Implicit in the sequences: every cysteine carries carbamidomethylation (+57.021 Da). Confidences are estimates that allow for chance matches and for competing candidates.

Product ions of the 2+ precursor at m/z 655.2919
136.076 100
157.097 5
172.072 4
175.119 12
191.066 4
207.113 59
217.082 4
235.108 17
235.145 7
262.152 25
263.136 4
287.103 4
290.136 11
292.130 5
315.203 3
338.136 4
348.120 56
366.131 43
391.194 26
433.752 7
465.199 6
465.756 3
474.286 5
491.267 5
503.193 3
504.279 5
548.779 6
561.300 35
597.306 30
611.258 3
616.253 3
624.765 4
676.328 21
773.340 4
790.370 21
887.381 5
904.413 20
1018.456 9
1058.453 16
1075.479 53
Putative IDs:
#1 AYGNNNDGIESR: 0.99
PTMs: none | Calculated monoisotopic mass: 1308.5695 Da | Explained intensity: 68% | Cleavages seen: 10 of 11 | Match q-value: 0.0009 | Measured neutral mass: 1308.569 Da | Residues whose order the peaks leave open: A1-Y2
Fragment assignments:
136.076 100 imm Y
157.097 5 n/a
172.072 4 int(GN)
175.119 12 y_1
191.066 4 n/a
207.113 59 a_2
217.082 4 int(ES)
235.108 17 b_2
235.145 7 n/a
262.152 25 y_2
263.136 4 n/a
287.103 4 n/a
290.136 11 n/a
292.130 5 b_3
315.203 3 n/a
338.136 4 n/a
348.120 56 n/a
366.131 43 n/a
391.194 26 y_3
433.752 7 n/a
465.199 6 n/a
465.756 3 n/a
474.286 5 n/a
491.267 5 n/a
503.193 3 b_5-NH3
504.279 5 y_4
548.779 6 n/a
561.300 35 y_5
597.306 30 n/a
611.258 3 y_11-NH3++
616.253 3 b_6-H2O
624.765 4 n/a
676.328 21 y_6
773.340 4 y_7-NH3
790.370 21 y_7
887.381 5 y_8-NH3
904.413 20 y_8
1018.456 9 y_9
1058.453 16 y_10-NH3
1075.479 53 y_10

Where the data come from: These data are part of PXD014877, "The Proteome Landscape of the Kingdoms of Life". The sample: organism: Gallus gallus; fraction: high-pH fraction 7. Digested with trypsin. MS/MS on Q Exactive, fragmentation by HCD.